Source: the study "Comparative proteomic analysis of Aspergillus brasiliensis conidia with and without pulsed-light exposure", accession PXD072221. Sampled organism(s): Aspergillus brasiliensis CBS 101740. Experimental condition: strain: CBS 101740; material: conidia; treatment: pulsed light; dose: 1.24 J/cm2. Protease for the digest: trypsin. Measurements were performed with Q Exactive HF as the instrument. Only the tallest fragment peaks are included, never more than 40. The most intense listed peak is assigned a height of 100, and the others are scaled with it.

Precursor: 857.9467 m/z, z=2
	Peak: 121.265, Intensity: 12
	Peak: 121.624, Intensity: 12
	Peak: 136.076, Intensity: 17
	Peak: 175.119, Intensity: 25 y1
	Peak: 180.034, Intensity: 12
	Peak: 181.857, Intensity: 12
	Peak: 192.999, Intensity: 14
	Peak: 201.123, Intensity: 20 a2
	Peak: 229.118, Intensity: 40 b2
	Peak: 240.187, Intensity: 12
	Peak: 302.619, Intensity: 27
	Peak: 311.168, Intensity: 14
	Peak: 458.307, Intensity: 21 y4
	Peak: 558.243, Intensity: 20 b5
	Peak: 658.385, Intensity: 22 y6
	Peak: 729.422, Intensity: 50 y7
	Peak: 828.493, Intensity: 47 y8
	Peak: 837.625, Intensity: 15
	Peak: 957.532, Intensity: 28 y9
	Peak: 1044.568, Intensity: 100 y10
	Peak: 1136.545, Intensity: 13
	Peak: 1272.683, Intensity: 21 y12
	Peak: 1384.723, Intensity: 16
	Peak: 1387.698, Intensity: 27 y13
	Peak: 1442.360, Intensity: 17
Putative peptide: IDVDDLSEVAAELGIR (99%)
Modified residues: none; Chemical formula: C73H123N19O28; Calculated mass: 1713.8785 Da; Intensity explained: 68%; Bonds covered: 11 of 15; From protein: Thioredoxin (ASPBRDRAFT_193834, A0A1L9UTU1); Location: 59-74; Order not shown by the fragments: I1-D2, A11-E12, L13-I15